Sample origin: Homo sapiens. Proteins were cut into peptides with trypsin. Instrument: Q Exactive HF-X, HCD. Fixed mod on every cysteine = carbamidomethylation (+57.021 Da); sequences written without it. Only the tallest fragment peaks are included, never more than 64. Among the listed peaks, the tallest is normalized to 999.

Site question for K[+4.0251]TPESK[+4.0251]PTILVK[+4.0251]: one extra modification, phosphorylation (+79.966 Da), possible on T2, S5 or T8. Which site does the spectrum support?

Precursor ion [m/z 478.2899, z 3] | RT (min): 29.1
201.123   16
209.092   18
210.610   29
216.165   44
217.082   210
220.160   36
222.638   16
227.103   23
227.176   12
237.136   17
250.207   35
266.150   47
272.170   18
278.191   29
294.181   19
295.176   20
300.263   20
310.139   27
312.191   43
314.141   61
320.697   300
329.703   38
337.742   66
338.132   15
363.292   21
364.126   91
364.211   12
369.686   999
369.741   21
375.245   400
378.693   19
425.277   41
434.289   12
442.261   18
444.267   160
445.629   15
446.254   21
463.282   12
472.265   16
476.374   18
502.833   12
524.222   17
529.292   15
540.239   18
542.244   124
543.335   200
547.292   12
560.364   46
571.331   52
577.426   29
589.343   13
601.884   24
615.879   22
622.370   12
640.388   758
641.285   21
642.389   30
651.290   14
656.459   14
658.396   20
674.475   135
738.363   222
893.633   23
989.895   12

The peptide is K[+4.0251]T[+79.9663]PESK[+4.0251]PTILVK[+4.0251]; the site is T2. The ion evidence from b(4) at 540.239, y(10)^2 at 560.364 and y(8) at 893.633 matches a modified T2 and not a modification on S5. T2, not T8, is consistent with b(2) at 314.141, y(6)^2 at 337.742 and y(6) at 674.475.

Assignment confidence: very strong
Labelled peaks: 543.34 b(10)-98^2; 674.48 y(6); 337.74 y(6)^2; 314.14 b(2); 560.36 y(10)^2; 216.17 b(2)-98; 250.21 y(2); 577.43 y(5); 601.88 y(11)-98^2; 893.63 y(8); 363.29 y(3); 442.26 b(4)-98; 476.37 y(4); 540.24 b(4); 529.29 b(5)-98; 445.63 parent-98^3; 656.46 y(6)-18; 502.83 y(9)-18^2